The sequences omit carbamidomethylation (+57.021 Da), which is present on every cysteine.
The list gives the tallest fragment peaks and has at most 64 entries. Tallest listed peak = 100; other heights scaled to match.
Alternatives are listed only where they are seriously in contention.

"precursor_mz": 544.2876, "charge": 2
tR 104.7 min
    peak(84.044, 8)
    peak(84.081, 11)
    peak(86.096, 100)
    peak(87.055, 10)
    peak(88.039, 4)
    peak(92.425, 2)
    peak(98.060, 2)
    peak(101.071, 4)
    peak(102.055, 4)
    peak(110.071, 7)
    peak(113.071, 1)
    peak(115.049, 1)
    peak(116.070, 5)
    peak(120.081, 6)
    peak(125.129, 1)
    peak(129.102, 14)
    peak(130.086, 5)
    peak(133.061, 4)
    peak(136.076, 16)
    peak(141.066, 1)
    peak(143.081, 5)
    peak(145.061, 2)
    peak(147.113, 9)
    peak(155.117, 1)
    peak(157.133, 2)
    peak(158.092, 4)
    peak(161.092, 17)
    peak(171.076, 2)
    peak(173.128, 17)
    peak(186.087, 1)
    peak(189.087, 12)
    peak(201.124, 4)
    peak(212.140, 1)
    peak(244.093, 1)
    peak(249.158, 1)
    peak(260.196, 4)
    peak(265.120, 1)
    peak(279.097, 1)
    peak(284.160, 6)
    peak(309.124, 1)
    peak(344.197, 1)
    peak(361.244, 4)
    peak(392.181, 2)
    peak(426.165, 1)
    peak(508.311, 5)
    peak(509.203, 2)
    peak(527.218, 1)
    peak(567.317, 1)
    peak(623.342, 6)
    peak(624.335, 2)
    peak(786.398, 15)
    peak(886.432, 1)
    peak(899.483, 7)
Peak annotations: y1+ = 147.113, y2+ = 260.196, y3+ = 361.244, y4+ = 508.311, y5+ = 623.342, y6+ = 786.398, y7+ = 899.483, b2+ = 189.087, y1-H2O+ = 129.102, y1-NH3+ = 130.086, b2-H2O+ = 171.076, b3-H2O+ = 284.160, a2+ = 161.092, internal SI-CO = 173.128, internal SI = 201.124, internal YD = 279.097, internal IYD = 392.181, internal YDF = 426.165, imm. K-NH3 = 84.081, imm. L/I = 86.096, imm. D = 88.039, imm. F = 120.081, imm. Y = 136.076
Suggested sequence: TSIYDFTLK - 99%
Mods: none | Elemental formula: C51H78N10O16 | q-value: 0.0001 | Protein: Probable dual-specificity RNA methyltransferase RlmN (rlmN, A0AAE7DUU8) | Residues: 3-11 | Residues whose order the peaks leave open: T1-S2

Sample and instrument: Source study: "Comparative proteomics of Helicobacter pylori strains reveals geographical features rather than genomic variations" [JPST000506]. Digestion was done with trypsin.